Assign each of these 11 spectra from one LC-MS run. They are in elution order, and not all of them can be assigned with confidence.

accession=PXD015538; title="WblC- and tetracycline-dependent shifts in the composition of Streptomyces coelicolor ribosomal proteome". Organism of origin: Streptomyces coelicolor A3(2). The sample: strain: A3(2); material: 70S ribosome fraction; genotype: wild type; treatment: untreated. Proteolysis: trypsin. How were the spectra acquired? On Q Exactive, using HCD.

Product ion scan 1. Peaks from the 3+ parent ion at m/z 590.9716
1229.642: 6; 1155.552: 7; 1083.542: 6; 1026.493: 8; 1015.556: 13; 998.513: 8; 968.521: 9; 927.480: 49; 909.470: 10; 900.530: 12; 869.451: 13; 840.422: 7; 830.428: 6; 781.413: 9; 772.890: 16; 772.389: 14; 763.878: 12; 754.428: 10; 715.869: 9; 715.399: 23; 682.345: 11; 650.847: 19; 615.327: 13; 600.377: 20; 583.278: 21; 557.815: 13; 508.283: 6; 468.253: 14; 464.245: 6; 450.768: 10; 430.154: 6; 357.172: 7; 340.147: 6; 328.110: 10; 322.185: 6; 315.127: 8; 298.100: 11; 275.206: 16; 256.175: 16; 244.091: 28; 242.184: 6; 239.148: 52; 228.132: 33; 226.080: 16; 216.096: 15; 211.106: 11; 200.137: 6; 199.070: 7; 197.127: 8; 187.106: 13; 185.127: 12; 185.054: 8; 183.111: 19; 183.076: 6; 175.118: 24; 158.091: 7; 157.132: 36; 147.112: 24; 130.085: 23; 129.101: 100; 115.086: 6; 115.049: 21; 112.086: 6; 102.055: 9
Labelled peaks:
147.112,y1
275.206,y2
900.530,y8
450.768,y8++
1015.556,y9
508.283,y9++
557.815,y10++
1229.642,y11
615.327,y11++
650.847,y12++
772.389,y14++
115.049,b1
228.132,b2
129.101,y1-H2O
130.085,y1-NH3
763.878,y14-NH3++
200.137,a2
315.127,int. NEA
357.172,int. LNE
430.154,int. NEAD
102.055,imm E
112.086,imm R-NH3
772.890,y14++ isotope
Likeliest peptide: [+43.0058]-ALNEADVDNNRGALKK
Posterior probability: 0.80

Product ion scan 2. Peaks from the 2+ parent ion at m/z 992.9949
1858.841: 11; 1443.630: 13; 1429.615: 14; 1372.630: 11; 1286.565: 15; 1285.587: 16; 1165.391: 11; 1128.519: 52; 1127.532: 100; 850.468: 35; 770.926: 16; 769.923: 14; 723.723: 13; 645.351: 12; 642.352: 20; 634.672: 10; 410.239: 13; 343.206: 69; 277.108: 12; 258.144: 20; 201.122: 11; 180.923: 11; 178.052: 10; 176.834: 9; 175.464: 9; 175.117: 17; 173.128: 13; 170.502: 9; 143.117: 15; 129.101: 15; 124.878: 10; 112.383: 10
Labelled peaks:
175.117,y1
343.206,y3
642.352,y6
1127.532,y11
1285.587,y13
1372.630,y14
201.122,b2
258.144,b3
410.239,b5-H2O
173.128,a2
Likeliest peptide: TVGLGLASGTPGSEDEAVPAR as its M+1 isotope
Posterior probability: 0.90
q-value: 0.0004; Source protein: DAGKc domain-containing protein (SCO5241, Q9F3M0)

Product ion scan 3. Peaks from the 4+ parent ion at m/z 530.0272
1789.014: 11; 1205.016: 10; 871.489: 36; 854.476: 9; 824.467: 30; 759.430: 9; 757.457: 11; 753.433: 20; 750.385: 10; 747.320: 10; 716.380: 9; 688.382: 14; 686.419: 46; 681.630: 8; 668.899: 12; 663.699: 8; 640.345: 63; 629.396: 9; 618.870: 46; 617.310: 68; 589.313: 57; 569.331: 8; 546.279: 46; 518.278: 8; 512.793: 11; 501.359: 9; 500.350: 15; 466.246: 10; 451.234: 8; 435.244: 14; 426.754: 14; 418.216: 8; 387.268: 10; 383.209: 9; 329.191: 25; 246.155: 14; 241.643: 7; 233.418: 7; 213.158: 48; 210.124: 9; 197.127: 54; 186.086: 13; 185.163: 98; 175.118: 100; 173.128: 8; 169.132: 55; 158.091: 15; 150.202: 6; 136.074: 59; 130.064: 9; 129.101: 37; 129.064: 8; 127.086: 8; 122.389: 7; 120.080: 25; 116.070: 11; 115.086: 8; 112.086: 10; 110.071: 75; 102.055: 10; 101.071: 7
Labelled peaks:
175.118,y1
246.155,y2
383.209,y3
241.643,y4++
640.345,y6
753.433,y7
824.467,y8
213.158,b2
158.091,y1-NH3
185.163,a2
110.071,imm H
112.086,imm R-NH3
136.074,imm Y
Likeliest peptide: VLVDTVRDC[+57.0215]YAALGTVHAR as its M+1 isotope
Posterior probability: 0.90
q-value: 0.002; Source protein: GTP pyrophosphokinase (relA, P52560)

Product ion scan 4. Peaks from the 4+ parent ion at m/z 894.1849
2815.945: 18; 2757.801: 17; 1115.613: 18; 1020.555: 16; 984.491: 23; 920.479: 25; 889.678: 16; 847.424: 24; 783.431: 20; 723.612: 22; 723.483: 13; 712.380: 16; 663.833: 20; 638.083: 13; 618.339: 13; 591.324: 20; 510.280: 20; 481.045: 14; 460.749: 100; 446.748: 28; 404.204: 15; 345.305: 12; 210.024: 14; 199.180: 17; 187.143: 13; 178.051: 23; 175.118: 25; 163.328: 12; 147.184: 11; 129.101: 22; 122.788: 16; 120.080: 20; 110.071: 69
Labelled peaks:
175.118,y1
591.324,y5
847.424,y7
984.491,y8
712.380,b6
783.431,b7
920.479,b8
460.749,b8++
510.280,b9++
663.833,b11++
199.180,a2
110.071,imm H
120.080,imm F
Likeliest peptide: LLAEREAHVFC[+57.0215]LNDTTSTESELAHQQALMTR as its M+2 isotope
Posterior probability: 0.60

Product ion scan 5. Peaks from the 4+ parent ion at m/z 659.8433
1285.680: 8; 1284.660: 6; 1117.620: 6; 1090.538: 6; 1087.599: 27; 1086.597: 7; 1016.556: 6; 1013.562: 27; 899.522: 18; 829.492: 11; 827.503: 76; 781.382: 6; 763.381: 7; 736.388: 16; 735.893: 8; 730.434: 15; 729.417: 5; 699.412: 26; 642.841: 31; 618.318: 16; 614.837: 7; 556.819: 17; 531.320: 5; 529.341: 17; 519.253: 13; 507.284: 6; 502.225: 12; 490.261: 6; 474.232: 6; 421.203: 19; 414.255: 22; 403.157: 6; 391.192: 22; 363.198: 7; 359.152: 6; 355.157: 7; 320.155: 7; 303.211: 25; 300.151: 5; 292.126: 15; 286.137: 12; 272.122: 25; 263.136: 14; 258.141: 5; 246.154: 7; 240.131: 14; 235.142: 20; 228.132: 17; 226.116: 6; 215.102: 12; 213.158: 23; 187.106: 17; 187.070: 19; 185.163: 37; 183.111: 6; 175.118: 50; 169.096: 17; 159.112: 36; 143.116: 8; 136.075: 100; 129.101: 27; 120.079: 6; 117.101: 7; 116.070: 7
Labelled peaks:
303.211,y2
827.503,y7
414.255,y7++
1013.562,y9
507.284,y9++
556.819,y10++
642.841,y12++
735.893,y14++
228.132,b2
519.253,b5
618.318,b6
781.382,b7
129.101,y1-H2O
502.225,b5-NH3
240.131,int. GLS-H2O
258.141,int. GLS
272.122,int. VDG
286.137,int. DGL
292.126,int. AGY
320.155,int. GYV
355.157,int. GEPA
359.152,int. SVGD
391.192,int. AGYV
136.075,imm Y
Likeliest peptide: VQAGYVYVDGLSVGDVGEPALKDRK as its M+1 isotope
Posterior probability: 0.90
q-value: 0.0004; Source protein: Ribonuclease J (rnj, O86842)

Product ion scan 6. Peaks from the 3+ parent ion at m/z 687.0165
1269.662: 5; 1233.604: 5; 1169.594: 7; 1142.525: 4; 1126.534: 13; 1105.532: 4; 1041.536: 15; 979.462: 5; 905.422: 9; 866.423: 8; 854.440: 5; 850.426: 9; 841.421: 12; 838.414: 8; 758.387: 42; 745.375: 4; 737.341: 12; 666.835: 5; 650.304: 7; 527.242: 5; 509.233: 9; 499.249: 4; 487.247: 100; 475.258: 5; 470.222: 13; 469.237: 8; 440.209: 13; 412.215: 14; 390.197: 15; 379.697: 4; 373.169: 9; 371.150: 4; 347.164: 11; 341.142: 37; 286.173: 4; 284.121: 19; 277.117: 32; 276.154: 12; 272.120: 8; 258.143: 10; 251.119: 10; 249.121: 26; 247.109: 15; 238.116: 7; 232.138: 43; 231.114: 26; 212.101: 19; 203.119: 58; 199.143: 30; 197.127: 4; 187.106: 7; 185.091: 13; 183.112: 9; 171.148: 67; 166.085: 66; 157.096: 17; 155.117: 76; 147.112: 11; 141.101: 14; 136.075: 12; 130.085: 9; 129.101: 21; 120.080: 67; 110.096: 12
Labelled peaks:
232.138,y2
347.164,y3
475.258,y4
758.387,y6
379.697,y6++
905.422,y7
1105.532,y9
1233.604,y10
666.835,y11++
199.143,b2
286.173,b3
841.421,y7-CH4SO
1041.536,y9-CH4SO
1169.594,y10-CH4SO
171.148,a2
Likeliest peptide: VVSPADGVVQSIM[+15.9949]PWKDGR as its M+2 isotope
Posterior probability: 0.95
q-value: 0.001; Source protein: Phosphatidylserine decarboxylase proenzyme (psd, Q9ZBK6)

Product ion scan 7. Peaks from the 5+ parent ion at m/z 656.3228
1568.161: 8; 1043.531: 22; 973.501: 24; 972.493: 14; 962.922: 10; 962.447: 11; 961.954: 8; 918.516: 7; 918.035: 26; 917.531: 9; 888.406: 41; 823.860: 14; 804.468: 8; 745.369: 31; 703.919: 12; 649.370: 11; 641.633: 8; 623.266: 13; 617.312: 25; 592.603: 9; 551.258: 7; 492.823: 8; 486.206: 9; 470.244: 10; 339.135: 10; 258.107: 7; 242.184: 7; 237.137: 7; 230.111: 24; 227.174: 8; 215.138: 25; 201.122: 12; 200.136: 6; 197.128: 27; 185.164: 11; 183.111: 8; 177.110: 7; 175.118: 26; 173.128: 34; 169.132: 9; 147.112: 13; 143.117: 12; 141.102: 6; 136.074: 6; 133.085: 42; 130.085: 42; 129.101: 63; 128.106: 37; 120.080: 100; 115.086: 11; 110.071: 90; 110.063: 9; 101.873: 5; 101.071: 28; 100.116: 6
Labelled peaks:
175.118,y1
470.244,y4
617.312,y5
745.369,y6
972.493,y9
1043.531,y10
339.135,b3
486.206,b4
623.266,b5
888.406,b18++
592.603,b18+++
961.954,b19++
641.633,b19+++
101.071,imm Q
110.071,imm H
120.080,imm F
962.447,b19++ isotope
Likeliest peptide: [+43.0058]-GTHFHPGAGVGRGGDDTLFALQAGAVQFGTHR
Posterior probability: 0.35

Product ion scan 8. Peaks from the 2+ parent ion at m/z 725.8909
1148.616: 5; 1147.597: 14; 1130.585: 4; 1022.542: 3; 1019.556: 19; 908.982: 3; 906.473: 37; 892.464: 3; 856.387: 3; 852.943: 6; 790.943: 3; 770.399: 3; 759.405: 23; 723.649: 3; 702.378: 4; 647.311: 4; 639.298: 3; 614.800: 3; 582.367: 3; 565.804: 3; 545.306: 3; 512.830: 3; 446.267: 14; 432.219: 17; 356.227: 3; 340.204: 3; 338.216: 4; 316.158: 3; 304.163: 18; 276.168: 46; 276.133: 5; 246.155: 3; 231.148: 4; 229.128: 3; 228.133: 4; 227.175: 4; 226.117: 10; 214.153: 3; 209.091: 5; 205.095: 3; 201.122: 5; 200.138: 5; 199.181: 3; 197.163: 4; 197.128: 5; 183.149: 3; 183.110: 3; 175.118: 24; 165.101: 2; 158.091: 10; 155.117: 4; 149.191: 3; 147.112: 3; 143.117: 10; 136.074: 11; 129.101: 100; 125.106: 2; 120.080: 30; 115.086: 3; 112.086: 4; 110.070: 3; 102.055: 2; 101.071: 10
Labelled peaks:
175.118,y1
702.378,y7
759.405,y8
906.473,y9
1019.556,y10
304.163,b2
432.219,b3
545.306,b4
158.091,y1-NH3
1130.585,y11-NH3
129.101,a1
276.168,a2
205.095,int. FG
228.133,int. GGI
276.133,int. FQ
101.071,imm Q
112.086,imm R-NH3
120.080,imm F
Likeliest peptide: [+57.0215]-VFQIFGSNVGGIR
Posterior probability: 0.65

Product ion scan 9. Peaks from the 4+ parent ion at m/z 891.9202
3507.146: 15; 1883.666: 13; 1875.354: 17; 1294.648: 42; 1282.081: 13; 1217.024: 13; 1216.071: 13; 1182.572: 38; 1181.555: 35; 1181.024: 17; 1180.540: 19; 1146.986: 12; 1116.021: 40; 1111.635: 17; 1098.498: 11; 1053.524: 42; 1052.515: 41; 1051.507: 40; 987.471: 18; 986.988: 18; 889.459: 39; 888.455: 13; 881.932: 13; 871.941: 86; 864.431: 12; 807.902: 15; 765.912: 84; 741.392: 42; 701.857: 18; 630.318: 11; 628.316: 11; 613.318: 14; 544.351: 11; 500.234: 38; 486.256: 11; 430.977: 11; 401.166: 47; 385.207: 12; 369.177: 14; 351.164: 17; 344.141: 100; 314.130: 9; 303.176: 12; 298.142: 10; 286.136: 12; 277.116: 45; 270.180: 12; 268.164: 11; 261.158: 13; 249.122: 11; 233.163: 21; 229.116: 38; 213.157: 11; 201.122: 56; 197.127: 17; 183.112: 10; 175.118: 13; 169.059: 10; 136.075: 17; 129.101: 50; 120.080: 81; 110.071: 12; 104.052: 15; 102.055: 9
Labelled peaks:
544.351,y5
765.912,y14++
871.941,y16++
986.988,y18++
1051.507,y19++
1116.021,y20++
1180.540,y21++
1216.071,y22++
229.116,b2
344.141,b3
613.318,b6
129.101,y1-H2O
201.122,a2
270.180,int. LGV
286.136,int. DLG
385.207,int. DLGV
401.166,int. DDLG
102.055,imm E
104.052,imm M
120.080,imm F
Likeliest peptide: IDDLGVLFEMAEEEDDPDTRAEAESELAAVRK as its M+1 isotope
Posterior probability: 0.90
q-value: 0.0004; Source protein: Peptide chain release factor 2 (prfB, Q53915)

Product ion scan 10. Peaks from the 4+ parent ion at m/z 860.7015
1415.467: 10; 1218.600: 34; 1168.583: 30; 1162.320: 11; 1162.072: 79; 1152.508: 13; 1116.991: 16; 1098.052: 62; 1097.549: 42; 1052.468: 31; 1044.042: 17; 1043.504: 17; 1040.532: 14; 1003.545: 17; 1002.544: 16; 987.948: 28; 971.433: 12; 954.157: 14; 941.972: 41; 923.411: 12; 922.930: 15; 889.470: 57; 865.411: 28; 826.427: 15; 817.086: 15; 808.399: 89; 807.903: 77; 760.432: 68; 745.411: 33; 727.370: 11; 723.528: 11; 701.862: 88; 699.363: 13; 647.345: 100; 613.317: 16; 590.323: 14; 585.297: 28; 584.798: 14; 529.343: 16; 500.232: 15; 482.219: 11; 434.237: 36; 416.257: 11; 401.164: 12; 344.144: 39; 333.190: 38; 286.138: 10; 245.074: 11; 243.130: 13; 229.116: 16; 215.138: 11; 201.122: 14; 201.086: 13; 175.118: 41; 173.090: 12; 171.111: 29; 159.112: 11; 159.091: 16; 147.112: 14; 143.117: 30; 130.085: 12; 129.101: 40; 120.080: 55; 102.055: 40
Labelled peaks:
147.112,y1
333.190,y2
434.237,y3
590.323,y5
647.345,y6
760.432,y7
889.470,y8
1002.544,y9
171.111,b2
727.370,b7
826.427,b8
1168.583,b11
584.798,b11++
941.972,b18++
1097.549,b21++
1162.072,b22++
1218.600,b23++
129.101,y1-H2O
130.085,y1-NH3
143.117,a2
344.144,int. VDE
102.055,imm E
159.091,imm W
585.297,b11++ isotope
1003.545,y9 isotope
1098.052,b21++ isotope
Likeliest peptide: VAGEDRVVVNELAGTTRDPVDELIELGGVTWK as its M+2 isotope
Posterior probability: 0.90
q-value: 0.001; Source protein: GTPase Der (der, Q9EWW8)

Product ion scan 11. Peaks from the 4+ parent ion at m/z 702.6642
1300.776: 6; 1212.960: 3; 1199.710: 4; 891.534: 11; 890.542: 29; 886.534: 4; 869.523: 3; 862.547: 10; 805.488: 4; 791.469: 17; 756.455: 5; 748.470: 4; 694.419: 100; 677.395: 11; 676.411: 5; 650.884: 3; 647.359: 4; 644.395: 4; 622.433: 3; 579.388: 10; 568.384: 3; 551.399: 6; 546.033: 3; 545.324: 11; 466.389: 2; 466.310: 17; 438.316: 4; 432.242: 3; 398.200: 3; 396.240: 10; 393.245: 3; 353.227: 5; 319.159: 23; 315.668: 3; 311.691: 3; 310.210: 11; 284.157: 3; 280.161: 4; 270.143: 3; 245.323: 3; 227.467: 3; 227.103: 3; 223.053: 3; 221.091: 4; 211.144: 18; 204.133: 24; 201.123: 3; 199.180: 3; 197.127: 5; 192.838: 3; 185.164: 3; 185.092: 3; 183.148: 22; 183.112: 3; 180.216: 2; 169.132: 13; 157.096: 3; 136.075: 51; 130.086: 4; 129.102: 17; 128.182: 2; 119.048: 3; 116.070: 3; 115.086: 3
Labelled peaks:
204.133,y2
319.159,y3
432.242,y4
545.324,y5
644.395,y6
886.534,y8
1199.710,y11
1300.776,y12
650.884,y12++
805.488,y15++
353.227,b3
466.310,b4
579.388,b5
694.419,b6
791.469,b7
396.240,b7++
890.542,b8
129.102,y1-H2O
130.086,y1-NH3
676.411,b6-H2O
677.395,b6-NH3
438.316,a4
551.399,a5
862.547,a8
157.096,int. SP-CO
169.132,int. PV-CO
183.112,int. VT-H2O
183.148,int. PL-CO
185.092,int. SP
197.127,int. PV
201.123,int. VT
211.144,int. PL
221.091,int. YG
310.210,int. PVI
136.075,imm Y
Likeliest peptide: RPVIIDPVYGSPLVTSLINKVLLN[+0.9840]GK as its M+1 isotope
Posterior probability: 0.90
Source protein: Small ribosomal subunit protein uS7 (rspG, Q9L0K4)